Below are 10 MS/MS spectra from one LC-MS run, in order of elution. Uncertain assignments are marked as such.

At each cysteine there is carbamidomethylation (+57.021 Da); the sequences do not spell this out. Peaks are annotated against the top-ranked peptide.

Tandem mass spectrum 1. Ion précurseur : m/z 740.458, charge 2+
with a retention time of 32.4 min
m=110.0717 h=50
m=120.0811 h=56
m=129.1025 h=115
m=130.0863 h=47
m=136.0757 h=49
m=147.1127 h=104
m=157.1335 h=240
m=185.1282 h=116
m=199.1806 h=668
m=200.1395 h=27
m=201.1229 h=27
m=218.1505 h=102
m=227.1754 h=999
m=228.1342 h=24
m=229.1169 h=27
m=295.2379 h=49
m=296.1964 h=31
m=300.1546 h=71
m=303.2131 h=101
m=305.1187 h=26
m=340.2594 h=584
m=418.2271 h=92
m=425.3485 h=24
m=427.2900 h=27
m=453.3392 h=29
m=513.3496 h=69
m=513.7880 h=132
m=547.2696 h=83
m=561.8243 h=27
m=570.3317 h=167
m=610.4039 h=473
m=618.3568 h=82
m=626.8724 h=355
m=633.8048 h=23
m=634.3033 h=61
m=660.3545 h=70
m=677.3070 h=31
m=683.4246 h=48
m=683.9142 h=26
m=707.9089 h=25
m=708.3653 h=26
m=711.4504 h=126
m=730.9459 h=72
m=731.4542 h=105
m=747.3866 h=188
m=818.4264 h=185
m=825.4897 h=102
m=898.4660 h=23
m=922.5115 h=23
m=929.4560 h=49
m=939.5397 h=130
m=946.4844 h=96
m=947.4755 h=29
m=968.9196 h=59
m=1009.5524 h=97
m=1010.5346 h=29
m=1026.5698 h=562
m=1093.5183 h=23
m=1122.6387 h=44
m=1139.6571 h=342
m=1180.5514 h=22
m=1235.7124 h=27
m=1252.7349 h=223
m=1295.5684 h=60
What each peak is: 129.1025 = y1-H2O, 130.0863 = y1-NH3, 147.1127 = y1, 199.1806 = a2, 201.1229 = internal IS, 227.1754 = b2, 303.2131 = y2, 340.2594 = b3, 425.3485 = a4, 427.2900 = internal IIIS, 453.3392 = b4, 513.3496 = y4, 513.7880 = y9++, 570.3317 = y10++, 610.4039 = y5, 618.3568 = y11-NH3++, 626.8724 = y11++, 711.4504 = y6, 730.9459 = p-H2O++, 731.4542 = p-H2O++ 13C, 825.4897 = y7, 922.5115 = y8-NH3, 939.5397 = y8, 1009.5524 = y9-NH3, 1026.5698 = y9, 1122.6387 = y10-NH3, 1139.6571 = y10, 1235.7124 = y11-NH3, 1252.7349 = y11
Ranking: {"LIIISNNTPPLRK isolated at M+1": "99%"}
PTMs: none
Elemental formula: C67H119N19O18
Monoisotopic mass: 1477.8980 Da
Share of listed intensity explained: 73%
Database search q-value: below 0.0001

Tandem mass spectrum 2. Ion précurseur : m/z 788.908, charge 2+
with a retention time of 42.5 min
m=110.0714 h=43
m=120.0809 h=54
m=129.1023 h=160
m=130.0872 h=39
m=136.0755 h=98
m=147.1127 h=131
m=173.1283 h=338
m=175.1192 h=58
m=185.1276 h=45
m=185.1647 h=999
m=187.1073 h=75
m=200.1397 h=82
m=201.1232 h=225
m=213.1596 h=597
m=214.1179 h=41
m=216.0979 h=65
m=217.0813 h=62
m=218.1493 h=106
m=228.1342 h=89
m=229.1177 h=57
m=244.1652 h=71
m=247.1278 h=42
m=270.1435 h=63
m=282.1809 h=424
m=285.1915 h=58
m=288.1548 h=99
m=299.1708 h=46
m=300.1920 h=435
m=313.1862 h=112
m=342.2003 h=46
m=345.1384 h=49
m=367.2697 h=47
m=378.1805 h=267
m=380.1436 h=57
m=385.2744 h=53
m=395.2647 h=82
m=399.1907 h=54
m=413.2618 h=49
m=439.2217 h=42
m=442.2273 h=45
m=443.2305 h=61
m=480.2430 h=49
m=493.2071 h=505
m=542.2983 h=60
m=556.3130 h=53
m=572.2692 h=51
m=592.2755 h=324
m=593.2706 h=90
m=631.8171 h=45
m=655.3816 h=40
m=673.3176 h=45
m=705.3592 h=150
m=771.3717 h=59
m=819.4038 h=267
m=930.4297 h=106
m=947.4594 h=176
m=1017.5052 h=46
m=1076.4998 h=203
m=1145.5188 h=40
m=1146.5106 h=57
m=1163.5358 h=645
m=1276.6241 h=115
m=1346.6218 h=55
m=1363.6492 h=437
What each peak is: 129.1023 = y1-H2O, 130.0872 = y1-NH3, 147.1127 = y1, 185.1647 = a2, 187.1073 = internal VS, 200.1397 = y2-H2O, 201.1232 = y2-NH3, 213.1596 = b2, 217.0813 = internal SE, 218.1493 = y2, 228.1342 = internal NL, 270.1435 = internal SLS-H2O, 282.1809 = b3-H2O, 288.1548 = internal SLS, 300.1920 = b3, 345.1384 = internal SEQ, 378.1805 = y3, 395.2647 = b4-H2O, 442.2273 = internal NLVD, 493.2071 = y4, 592.2755 = y5, 673.3176 = y12-H2O++, 705.3592 = y6, 819.4038 = y7, 930.4297 = y8-NH3, 947.4594 = y8, 1076.4998 = y9, 1145.5188 = y10-H2O, 1146.5106 = y10-NH3, 1163.5358 = y10, 1276.6241 = y11, 1346.6218 = y12-NH3, 1363.6492 = y12
Ranking: {"LVSLSEQNLVDCAK isolated at M+1": "99%"}
PTMs: only the fixed ones
Elemental formula: C66H114N18O24S
Monoisotopic mass: 1574.7974 Da
Share of listed intensity explained: 78%
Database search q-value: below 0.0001

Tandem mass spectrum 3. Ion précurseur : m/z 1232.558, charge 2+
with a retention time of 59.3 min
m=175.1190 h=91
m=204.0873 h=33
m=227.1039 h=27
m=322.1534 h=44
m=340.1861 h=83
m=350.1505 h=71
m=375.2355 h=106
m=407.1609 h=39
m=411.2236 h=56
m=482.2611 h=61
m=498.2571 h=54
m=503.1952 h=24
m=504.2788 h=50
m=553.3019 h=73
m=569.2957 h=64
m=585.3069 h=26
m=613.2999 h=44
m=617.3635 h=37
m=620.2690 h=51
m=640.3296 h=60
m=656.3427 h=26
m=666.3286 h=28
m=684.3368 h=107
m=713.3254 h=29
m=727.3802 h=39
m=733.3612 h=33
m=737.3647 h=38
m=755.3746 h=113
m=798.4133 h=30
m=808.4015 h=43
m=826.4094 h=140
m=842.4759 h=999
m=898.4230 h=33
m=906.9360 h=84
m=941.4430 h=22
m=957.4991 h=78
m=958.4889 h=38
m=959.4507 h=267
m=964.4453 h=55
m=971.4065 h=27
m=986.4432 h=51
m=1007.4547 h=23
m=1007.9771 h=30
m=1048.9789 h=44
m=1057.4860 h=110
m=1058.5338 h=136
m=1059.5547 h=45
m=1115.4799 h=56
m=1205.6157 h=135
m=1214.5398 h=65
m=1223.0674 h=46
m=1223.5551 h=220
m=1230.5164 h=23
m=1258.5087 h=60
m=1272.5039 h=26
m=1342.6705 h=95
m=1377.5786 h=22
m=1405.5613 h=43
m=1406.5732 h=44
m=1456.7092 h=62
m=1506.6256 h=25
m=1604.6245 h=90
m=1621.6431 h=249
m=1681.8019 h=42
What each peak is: 175.1190 = y1, 322.1534 = a2, 350.1505 = b2, 375.2355 = y3, 504.2788 = y4, 617.3635 = y5, 842.4759 = y7, 898.4230 = y15-NH3++, 906.9360 = y15++, 957.4991 = y8, 964.4453 = y16++, 971.4065 = b15-H2O++, 1048.9789 = y17-NH3++, 1057.4860 = y17++, 1058.5338 = y9, 1205.6157 = y10, 1223.0674 = p-H2O++, 1223.5551 = p-NH3++, 1258.5087 = b9, 1342.6705 = y11, 1377.5786 = a10, 1405.5613 = b10, 1406.5732 = b10 13C, 1456.7092 = y12, 1506.6256 = b11, 1604.6245 = b12-NH3, 1621.6431 = b12, 1681.8019 = y14-NH3
Ranking: {"YWWDNNQNHFTDPQLESIR isolated at M+1": "99%"}
PTMs: none
Elemental formula: C111H151N31O34
Monoisotopic mass: 2462.1040 Da
Share of listed intensity explained: 61%
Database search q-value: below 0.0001

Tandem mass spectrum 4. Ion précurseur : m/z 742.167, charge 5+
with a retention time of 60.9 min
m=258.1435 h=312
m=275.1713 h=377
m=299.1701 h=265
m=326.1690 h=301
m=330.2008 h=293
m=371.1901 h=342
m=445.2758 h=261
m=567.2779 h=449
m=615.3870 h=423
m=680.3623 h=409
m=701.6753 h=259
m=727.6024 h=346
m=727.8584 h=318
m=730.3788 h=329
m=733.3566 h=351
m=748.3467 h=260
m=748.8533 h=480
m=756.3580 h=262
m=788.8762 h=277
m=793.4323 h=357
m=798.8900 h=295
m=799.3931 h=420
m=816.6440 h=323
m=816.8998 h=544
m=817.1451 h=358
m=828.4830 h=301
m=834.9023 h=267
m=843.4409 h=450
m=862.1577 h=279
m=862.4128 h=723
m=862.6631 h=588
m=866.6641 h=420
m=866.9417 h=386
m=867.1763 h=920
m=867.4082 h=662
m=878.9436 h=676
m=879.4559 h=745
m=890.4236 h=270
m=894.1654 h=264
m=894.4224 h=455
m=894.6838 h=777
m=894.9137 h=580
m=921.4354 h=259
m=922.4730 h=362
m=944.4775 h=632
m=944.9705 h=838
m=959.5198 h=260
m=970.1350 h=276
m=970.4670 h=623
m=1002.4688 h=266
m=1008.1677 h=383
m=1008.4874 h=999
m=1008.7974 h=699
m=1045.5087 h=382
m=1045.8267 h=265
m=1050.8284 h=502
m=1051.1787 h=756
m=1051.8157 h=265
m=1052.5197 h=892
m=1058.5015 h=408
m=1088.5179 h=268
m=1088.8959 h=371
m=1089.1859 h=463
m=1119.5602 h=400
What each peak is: 258.1435 = y2-NH3, 275.1713 = y2, 371.1901 = b3, 567.2779 = y4, 680.3623 = y5, 701.6753 = y17+++, 793.4323 = y6, 834.9023 = y13-NH3++, 843.4409 = y13++, 878.9436 = y14++, 922.4730 = y7, 944.4775 = y15++, 1008.1677 = y24+++, 1008.4874 = y16++, 1050.8284 = y25+++, 1058.5015 = b18-H2O++, 1088.5179 = y26+++
Ranking: {"LQEALQDLRDQYESQMANNRHEIELLYEQK isolated at M+2": "85%"}
PTMs: none
Elemental formula: C158H250N46O55S
Monoisotopic mass: 3703.7900 Da
Share of listed intensity explained: 27%
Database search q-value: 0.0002

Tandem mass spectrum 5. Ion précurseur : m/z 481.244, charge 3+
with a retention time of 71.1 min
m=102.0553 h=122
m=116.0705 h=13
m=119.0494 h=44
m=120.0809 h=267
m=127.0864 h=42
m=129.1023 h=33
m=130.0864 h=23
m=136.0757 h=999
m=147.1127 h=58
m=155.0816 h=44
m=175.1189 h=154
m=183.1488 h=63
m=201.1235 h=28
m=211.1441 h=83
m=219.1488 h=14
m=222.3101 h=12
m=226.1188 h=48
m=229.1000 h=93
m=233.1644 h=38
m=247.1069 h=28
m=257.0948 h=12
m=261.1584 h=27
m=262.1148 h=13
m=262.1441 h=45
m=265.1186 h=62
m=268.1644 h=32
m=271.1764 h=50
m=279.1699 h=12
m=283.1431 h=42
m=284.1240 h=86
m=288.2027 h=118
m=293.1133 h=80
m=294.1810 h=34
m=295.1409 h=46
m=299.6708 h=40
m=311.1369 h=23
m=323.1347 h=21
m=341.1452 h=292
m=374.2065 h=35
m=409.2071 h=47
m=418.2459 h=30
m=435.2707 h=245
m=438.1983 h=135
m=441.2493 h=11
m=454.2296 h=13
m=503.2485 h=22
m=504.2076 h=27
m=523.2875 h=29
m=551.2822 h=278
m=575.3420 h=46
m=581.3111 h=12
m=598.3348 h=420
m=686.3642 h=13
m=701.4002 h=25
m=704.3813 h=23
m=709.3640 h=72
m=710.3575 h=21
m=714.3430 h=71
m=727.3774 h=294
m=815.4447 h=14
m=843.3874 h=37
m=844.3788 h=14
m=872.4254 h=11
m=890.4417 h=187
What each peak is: 102.0553 = imm E, 120.0809 = imm F, 127.0864 = a2, 136.0757 = imm Y, 155.0816 = b2, 175.1189 = y1, 183.1488 = internal PL-CO, 211.1441 = internal PL, 226.1188 = b3, 233.1644 = internal FI-CO, 261.1584 = internal FI, 265.1186 = internal YE-CO, 271.1764 = y2-NH3, 283.1431 = internal YF-CO, 284.1240 = internal PAD, 288.2027 = y2, 293.1133 = internal YE, 299.6708 = y4++, 311.1369 = internal YF, 323.1347 = b4-H2O, 341.1452 = b4, 374.2065 = internal PLY, 418.2459 = y3-NH3, 435.2707 = y3, 438.1983 = b5, 503.2485 = internal PLYE, 523.2875 = a6, 551.2822 = b6, 581.3111 = y4-NH3, 598.3348 = y4, 709.3640 = y5-H2O, 710.3575 = y5-NH3, 714.3430 = b7, 727.3774 = y5, 843.3874 = b8, 872.4254 = y6-H2O, 890.4417 = y6
Ranking: {"GPADPLYEYFIR isolated at M+1": "99%"}
PTMs: none
Elemental formula: C69H97N15O19
Monoisotopic mass: 1439.7085 Da
Share of listed intensity explained: 86%
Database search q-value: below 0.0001

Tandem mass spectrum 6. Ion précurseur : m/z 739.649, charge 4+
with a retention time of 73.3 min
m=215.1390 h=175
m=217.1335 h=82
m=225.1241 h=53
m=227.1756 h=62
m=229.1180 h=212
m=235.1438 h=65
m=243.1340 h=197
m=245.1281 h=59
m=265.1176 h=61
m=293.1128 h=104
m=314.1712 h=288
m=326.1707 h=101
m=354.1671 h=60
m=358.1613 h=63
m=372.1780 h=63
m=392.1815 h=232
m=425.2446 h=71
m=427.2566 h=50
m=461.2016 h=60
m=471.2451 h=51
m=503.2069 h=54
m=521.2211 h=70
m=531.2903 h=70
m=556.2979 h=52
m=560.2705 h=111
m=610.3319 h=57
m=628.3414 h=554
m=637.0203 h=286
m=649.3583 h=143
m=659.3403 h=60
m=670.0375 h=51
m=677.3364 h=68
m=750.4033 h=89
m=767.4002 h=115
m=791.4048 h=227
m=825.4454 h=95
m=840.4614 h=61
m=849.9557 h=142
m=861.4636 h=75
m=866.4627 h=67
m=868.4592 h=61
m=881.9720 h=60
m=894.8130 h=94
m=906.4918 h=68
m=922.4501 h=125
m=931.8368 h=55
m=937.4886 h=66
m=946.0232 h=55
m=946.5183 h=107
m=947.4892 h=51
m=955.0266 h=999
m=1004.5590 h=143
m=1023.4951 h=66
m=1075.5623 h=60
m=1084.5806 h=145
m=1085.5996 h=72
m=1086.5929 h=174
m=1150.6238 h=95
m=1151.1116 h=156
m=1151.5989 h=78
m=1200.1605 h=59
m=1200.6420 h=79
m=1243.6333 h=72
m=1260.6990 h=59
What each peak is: 314.1712 = b3, 326.1707 = internal PID, 354.1671 = internal EIE-H2O, 358.1613 = internal EVE, 372.1780 = internal EIE, 392.1815 = internal VEY, 427.2566 = b4, 471.2451 = internal EIEV, 521.2211 = internal EVEY, 556.2979 = b5, 637.0203 = y16+++, 649.3583 = y5, 670.0375 = y17+++, 750.4033 = y6, 767.4002 = y19+++, 849.9557 = y14++, 906.4918 = y15++, 946.0232 = y16-H2O++, 946.5183 = y16-NH3++, 955.0266 = y16++, 1004.5590 = y17++, 1150.6238 = y19++, 1200.1605 = y20++, 1243.6333 = y10
Ranking: {"ALEIEVEYVPIDVLKNEHLTPEYLK isolated at M+1": "90%"}
PTMs: none
Elemental formula: C137H216N30O42
Monoisotopic mass: 2953.5688 Da
Share of listed intensity explained: 46%
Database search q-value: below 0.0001

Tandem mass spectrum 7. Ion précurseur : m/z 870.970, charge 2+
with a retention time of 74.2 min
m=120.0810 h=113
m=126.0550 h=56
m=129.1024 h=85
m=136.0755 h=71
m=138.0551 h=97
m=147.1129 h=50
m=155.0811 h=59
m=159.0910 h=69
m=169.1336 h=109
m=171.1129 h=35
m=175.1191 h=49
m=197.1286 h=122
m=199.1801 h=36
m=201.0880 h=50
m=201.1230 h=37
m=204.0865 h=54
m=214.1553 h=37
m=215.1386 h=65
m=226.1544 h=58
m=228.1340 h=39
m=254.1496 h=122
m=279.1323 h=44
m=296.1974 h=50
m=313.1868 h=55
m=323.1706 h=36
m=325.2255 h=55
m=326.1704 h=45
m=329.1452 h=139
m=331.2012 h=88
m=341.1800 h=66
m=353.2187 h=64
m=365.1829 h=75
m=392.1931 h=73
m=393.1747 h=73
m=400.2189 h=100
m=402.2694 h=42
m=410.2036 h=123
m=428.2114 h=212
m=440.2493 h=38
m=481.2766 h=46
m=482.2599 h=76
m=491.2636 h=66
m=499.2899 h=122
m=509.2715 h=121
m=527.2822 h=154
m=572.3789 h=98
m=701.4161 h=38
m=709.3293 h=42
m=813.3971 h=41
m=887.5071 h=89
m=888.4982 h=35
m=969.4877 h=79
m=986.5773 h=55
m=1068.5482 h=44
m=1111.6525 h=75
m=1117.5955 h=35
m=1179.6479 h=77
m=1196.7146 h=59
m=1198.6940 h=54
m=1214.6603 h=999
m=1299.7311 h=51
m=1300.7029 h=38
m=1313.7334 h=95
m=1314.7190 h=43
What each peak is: 129.1024 = y1-H2O, 147.1129 = y1, 155.0811 = internal GP, 159.0910 = imm W, 169.1336 = internal PV-CO, 171.1129 = internal GL, 197.1286 = internal PV, 228.1340 = internal GLG, 254.1496 = internal GPV, 296.1974 = internal PVV, 329.1452 = b4, 341.1800 = internal SGPV, 353.2187 = internal GPVV, 400.2189 = a5, 402.2694 = y4, 410.2036 = b5-H2O, 428.2114 = b5, 499.2899 = a6, 509.2715 = b6-H2O, 527.2822 = b6, 572.3789 = y6, 701.4161 = y7, 887.5071 = y8, 986.5773 = y9, 1117.5955 = y10, 1214.6603 = y11, 1313.7334 = y12
Ranking: {"SSGPVVPMVWEGLGVVK": "99%"}
PTMs: none
Elemental formula: C80H129N19O22S
Monoisotopic mass: 1739.9280 Da
Share of listed intensity explained: 61%
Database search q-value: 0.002

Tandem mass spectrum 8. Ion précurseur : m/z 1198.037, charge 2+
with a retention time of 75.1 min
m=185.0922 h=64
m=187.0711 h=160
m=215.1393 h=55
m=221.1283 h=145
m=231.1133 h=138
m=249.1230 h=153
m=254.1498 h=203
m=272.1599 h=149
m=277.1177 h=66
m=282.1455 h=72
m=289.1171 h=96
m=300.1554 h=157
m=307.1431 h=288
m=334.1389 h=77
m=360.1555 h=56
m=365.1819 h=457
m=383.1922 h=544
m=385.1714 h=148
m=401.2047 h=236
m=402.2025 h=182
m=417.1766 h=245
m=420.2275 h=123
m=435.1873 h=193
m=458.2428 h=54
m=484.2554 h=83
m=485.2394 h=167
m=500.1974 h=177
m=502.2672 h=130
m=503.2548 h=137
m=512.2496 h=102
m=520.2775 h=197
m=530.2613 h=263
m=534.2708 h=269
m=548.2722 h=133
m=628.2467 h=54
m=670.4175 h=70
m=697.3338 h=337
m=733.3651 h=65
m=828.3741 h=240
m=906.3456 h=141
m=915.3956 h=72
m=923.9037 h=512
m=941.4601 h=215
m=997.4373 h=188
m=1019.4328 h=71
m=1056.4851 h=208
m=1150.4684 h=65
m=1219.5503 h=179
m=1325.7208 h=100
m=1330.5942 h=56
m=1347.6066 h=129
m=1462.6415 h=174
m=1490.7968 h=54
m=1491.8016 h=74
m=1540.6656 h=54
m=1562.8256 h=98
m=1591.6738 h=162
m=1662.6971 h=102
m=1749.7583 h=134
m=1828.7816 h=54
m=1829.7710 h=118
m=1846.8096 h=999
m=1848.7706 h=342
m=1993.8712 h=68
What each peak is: 185.0922 = internal PS, 187.0711 = b2, 215.1393 = internal IT, 221.1283 = internal TF-CO, 231.1133 = internal TF-H2O, 249.1230 = internal TF, 272.1599 = a3, 282.1455 = b3-H2O, 300.1554 = b3, 307.1431 = y2, 383.1922 = b4-H2O, 385.1714 = internal PSAE, 401.2047 = b4, 420.2275 = y3, 500.1974 = internal PSAED, 520.2775 = a5, 530.2613 = b5-H2O, 534.2708 = y4, 548.2722 = b5, 697.3338 = y5, 828.3741 = y6, 915.3956 = y15-NH3++, 923.9037 = y15++, 941.4601 = y7, 997.4373 = y16++, 1056.4851 = y8, 1219.5503 = y9, 1347.6066 = y10, 1462.6415 = y11, 1591.6738 = y12, 1749.7583 = y14, 1828.7816 = y15-H2O, 1829.7710 = y15-NH3, 1846.8096 = y15, 1993.8712 = y16
Ranking: {"EGITFPSAEDQYDLMYNLCK isolated at M+1": "99%"}
PTMs: only the fixed ones
Elemental formula: C105H156N24O36S2
Monoisotopic mass: 2393.0555 Da
Share of listed intensity explained: 67%
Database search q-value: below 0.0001

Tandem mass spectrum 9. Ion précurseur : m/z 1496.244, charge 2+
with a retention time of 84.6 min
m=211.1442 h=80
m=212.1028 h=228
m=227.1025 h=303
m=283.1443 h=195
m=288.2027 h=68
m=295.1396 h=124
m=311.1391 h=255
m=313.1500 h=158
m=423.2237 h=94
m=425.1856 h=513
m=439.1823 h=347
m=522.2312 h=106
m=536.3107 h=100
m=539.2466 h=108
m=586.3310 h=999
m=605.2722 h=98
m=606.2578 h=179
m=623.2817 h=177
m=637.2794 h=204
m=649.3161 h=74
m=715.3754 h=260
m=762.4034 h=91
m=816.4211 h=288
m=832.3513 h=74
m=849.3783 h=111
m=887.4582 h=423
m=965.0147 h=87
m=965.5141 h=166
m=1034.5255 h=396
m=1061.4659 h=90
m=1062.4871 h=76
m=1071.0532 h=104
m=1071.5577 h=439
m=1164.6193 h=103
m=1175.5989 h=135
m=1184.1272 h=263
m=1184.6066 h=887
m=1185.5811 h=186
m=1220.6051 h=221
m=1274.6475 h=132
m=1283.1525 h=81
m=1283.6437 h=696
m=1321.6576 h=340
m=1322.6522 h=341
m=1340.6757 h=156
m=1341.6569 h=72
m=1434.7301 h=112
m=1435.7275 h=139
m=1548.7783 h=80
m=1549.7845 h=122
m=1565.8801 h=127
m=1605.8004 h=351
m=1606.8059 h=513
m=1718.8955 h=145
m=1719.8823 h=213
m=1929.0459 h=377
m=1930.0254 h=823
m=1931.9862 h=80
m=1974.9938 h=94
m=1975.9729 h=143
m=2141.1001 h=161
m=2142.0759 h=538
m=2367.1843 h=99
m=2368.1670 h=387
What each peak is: 211.1442 = internal PL, 212.1028 = internal NP, 227.1025 = internal PE, 283.1443 = a2, 288.2027 = y2, 295.1396 = internal NPT-H2O, 311.1391 = b2, 313.1500 = internal NPT, 423.2237 = internal PDPL, 425.1856 = b3, 439.1823 = internal PEPD, 522.2312 = b4, 536.3107 = internal PDPLL, 586.3310 = y5, 605.2722 = b5-H2O, 606.2578 = b5-NH3, 623.2817 = b5, 637.2794 = internal PTPEPD, 649.3161 = internal PEPDPL, 715.3754 = y6, 816.4211 = y7, 832.3513 = b7-NH3, 849.3783 = b7, 887.4582 = y8, 965.0147 = y17++, 965.5141 = y17++ 13C, 1034.5255 = y9, 1061.4659 = b9, 1071.0532 = y19++, 1071.5577 = y19++ 13C, 1175.5989 = y21-NH3++, 1220.6051 = y10, 1274.6475 = y23-NH3++, 1283.1525 = y23++, 1283.6437 = y23++ 13C, 1321.6576 = y11, 1322.6522 = y11 13C, 1434.7301 = y12, 1435.7275 = y12 13C, 1548.7783 = y13, 1549.7845 = y13 13C, 1605.8004 = y14, 1606.8059 = y14 13C, 1718.8955 = y15, 2141.1001 = y19, 2367.1843 = y21
Ranking: {"YFNPTPEPDPLLGNITWFATEPNSLR isolated at M+2": "65%", "YFNPTPEPDPLLGN(deam)ITWFATEPNSLR isolated at M+1": "30%"}

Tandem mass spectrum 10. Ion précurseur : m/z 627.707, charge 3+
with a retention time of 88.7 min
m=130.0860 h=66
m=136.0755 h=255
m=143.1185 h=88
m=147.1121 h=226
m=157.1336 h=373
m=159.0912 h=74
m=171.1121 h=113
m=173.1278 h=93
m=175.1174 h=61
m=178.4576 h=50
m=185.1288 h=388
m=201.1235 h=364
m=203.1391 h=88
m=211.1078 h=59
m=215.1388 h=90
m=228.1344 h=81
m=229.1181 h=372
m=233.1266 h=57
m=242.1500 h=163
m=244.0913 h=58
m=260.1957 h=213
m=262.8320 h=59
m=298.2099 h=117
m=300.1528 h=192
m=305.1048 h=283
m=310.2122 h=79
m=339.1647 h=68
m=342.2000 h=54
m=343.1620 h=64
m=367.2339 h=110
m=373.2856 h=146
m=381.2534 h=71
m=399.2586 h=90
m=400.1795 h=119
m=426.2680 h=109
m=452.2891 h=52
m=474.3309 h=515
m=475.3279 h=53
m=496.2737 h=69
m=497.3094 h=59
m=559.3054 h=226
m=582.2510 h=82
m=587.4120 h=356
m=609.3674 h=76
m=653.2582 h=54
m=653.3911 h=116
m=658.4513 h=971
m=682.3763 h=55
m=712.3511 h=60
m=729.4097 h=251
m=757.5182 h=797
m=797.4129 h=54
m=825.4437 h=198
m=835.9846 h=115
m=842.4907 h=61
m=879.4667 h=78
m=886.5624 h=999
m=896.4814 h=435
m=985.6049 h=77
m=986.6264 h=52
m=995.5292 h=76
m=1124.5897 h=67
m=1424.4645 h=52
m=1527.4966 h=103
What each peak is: 130.0860 = y1-NH3, 143.1185 = internal AV-CO, 147.1121 = y1, 157.1336 = a2, 171.1121 = internal AV, 185.1288 = b2, 201.1235 = internal VE-CO, 211.1078 = internal VE-H2O, 215.1388 = internal IT, 228.1344 = internal AGV, 229.1181 = internal VE, 242.1500 = internal LQ, 244.0913 = internal GDA, 260.1957 = y2, 298.2099 = b3, 300.1528 = internal AVE, 343.1620 = internal VGDA, 373.2856 = y3, 399.2586 = internal AITL, 426.2680 = b4, 474.3309 = y4, 497.3094 = b5, 587.4120 = y5, 653.3911 = b7, 658.4513 = y6, 757.5182 = y7, 825.4437 = b9, 879.4667 = b10-NH3, 886.5624 = y8, 896.4814 = b10, 1124.5897 = b12
Ranking: {"ALLQAGVGDAVEVAITLLK": "99%"}
PTMs: none
Elemental formula: C85H149N21O26
Monoisotopic mass: 1880.0983 Da
Share of listed intensity explained: 72%
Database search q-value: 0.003

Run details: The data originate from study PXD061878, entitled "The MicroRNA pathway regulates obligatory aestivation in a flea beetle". The material is from Psylliodes chrysocephalus. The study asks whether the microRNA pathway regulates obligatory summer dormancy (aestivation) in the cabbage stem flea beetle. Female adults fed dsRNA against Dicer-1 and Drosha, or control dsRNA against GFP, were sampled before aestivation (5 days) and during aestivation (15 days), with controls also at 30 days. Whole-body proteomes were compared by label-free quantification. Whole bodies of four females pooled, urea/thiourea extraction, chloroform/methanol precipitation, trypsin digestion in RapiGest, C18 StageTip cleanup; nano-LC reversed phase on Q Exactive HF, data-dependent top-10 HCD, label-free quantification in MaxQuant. Sample details: material: whole body, adult females (pool of 4). Cleavage enzyme: trypsin. Fragmentation was carried out by HCD.